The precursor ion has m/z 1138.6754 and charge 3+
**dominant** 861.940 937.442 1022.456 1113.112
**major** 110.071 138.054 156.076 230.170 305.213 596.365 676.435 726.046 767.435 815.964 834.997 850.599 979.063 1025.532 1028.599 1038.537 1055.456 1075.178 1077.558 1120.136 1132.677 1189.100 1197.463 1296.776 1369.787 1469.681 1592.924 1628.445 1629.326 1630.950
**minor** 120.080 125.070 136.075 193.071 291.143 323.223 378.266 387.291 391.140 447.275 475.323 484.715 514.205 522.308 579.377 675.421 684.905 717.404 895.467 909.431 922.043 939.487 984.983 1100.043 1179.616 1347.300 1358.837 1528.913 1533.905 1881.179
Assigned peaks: 579.377 is y2, 676.435 is y3, 1358.837 is y6, 1881.179 is y11, 850.599 is b2, 596.365 is b5++, 1533.905 is b9, 767.435 is b9++, 1630.950 is b10, 815.964 is b10++, 922.043 is b12++, 979.063 is b13++, 1028.599 is b14++, 1369.787 is b17++, 1132.677 is p-H2O+++, 136.075 is immonium Y, 305.213 is tag ion
Interpretation: (tmtpro)-LK(tmtpro)PDEGGEVPVLNVSYK(tmtpro)PQK(tmtpro)
Confidence in the match: 0.90
Formula: C131[13C]28H261N29[15N]8O43
Precursor error: -1.0 ppm
Explained intensity: 27%
Cleavages seen: 9 of 19
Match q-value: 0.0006
From protein: ATP-binding cassette sub-family E member 1 (ABCE1, P61221)
Protein positions: 396-415
Protein's organism: Homo sapiens
Order taken from the database: L1-K2, P3-E5, G6-V9, V11-L12, S15-K17, Q19-K20

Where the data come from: Biological source: Homo sapiens. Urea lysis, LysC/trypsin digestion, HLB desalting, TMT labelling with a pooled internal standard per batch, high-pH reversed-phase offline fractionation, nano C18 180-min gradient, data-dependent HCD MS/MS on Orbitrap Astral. Conditions of this sample: run type: fraction series; material: spinal cord tissue; extract: high-pH reversed-phase peptide fraction; fraction: 24. The enzyme used for digestion was trypsin. Spectra were acquired by HCD fragmentation; the instrument was Orbitrap Astral.